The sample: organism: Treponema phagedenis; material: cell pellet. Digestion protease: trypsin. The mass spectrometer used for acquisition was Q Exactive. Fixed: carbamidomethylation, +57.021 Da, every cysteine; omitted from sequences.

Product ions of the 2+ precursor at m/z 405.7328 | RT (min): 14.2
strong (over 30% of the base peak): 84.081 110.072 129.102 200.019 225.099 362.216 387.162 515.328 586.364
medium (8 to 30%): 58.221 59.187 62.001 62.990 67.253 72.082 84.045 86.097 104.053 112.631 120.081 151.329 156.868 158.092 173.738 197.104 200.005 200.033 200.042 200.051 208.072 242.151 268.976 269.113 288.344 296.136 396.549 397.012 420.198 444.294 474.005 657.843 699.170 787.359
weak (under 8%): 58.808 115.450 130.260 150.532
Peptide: SHAAVVAR
Certainty: 98%
Modified residues: none; Monoisotopic mass: 809.4508 Da; Matched intensity: 38%; Bond coverage: 4 of 7; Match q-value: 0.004; Cleavage: one end was not made by the enzyme
Peak assignments: 225.099: b2; 586.364: y6; 110.072: Imm-H; 515.328: y5; 362.216: y7^2; 72.082: Imm-V; 444.294: y4; 197.104: a2; 296.136: b3; 158.092: y1-17; 242.151: internal AAV